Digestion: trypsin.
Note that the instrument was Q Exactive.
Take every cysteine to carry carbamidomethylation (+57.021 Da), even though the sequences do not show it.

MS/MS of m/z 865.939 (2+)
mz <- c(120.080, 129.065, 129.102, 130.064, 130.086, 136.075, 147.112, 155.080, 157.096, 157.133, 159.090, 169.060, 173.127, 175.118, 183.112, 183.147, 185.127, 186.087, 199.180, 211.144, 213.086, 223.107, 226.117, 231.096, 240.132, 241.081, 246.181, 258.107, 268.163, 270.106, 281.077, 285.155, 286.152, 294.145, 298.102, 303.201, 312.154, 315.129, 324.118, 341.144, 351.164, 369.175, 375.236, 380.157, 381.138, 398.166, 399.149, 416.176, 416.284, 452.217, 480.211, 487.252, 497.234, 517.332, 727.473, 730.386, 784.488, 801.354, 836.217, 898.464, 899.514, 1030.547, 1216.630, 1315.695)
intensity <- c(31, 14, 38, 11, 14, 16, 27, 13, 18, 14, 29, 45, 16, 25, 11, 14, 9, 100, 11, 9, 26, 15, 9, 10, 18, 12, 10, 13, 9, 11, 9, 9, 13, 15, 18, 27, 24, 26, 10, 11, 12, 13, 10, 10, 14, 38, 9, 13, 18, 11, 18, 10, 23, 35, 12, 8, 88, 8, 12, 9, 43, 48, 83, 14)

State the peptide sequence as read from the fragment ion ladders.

The precursor m/z of 865.939 at charge 2+ translates to a neutral mass of 1729.863 Da.

In the y series, reading runs from the C-terminus and begins at water plus a proton (19.018):
y1 147.112: +128.094 = K
y2 246.181: +99.069 = V
y3 303.201: +57.020 = G
y4 416.284: +113.083 = L/I
y5 517.332: +101.048 = T
y7 727.473: +210.141 = a mass that would fit L/I + P
y8 784.488: +57.015 = G
y9 899.514: +115.026 = D
y10 1030.547: +131.033 = M
y11 1216.630: +186.083 = W
y12 1315.695: +99.065 = V
Beyond the last y ion, up to the whole peptide (MH+): 415.18 = a gap, left open

Beginning at a proton (1.007), read the b ions from the N-terminus:
b2 186.087: +185.080 = a mass that would fit A + N, or G + Q
b3 315.129: +129.042 = E
b4 416.176: +101.047 = T

Putting the steps together: <185.080>ETVWMDG<210.141>TLGVK. This is not a full sequence. L stands for leucine or isoleucine, which have the same mass.

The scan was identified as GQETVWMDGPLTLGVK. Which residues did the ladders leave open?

185.080 = GQ (calculated 185.080)
210.141 = PL (calculated 210.137)
The whole peptide comes to 1729.871 Da, against 1729.863 measured.

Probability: 0.99
Annotation: b(2) = 186.09, y(8) = 784.49, y(11) = 1216.63, y(10) = 1030.55, b(2)-NH3 = 169.06, y(9) = 899.51, y(1)-H2O = 129.10, b(4)-H2O = 398.17, y(5) = 517.33, imm W = 159.09, y(1) = 147.11, y(3) = 303.20, int ET-H2O = 213.09, b(3) = 315.13, b(5)-H2O = 497.23, int GV = 157.10, b(3)-NH3 = 298.10, y(4) = 416.28, y(1)-NH3 = 130.09, int PL-CO = 183.15, y(12) = 1315.70, int GP = 155.08, b(4) = 416.18, int VW = 286.15, int QE = 258.11, y(7) = 727.47, int DGP = 270.11, int ET = 231.10, y(2) = 246.18, int GPL = 268.16, int PL = 211.14, b(4)-NH3 = 399.15